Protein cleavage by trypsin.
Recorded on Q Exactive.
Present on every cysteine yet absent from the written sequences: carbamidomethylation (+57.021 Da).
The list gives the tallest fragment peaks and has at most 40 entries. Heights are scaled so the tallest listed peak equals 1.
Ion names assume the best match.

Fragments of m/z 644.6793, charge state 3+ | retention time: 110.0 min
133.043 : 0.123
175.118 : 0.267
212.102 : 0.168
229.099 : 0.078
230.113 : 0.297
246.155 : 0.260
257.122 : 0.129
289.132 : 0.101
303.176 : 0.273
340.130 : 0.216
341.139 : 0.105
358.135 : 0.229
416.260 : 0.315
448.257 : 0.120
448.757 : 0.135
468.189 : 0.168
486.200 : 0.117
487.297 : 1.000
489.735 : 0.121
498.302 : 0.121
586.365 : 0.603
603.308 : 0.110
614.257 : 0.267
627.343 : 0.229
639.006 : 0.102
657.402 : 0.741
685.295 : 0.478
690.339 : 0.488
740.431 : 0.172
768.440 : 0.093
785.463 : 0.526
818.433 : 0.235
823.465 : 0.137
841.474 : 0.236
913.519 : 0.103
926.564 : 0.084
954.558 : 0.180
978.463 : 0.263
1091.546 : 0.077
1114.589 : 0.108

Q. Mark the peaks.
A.
690.339,y6
175.118,y1
978.463,y8
246.155,y2
841.474,b7
818.433,y7
627.343,b5
954.558,b8
740.431,b6
823.465,b7-H2O
133.043,imm C(cam)
498.302,b4
489.735,y8^2+
603.308,y5
1114.589,b9
639.006,prec-NH3^3+
926.564,a8
1091.546,y9

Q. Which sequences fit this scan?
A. RILDELTLCKSDLEAR
Probability correct: 0.99

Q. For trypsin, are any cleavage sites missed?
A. Missed cleavage count: 2; located after R1 and K10.

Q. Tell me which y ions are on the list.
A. y1, y2, y5, y6, y7, y8 and y9.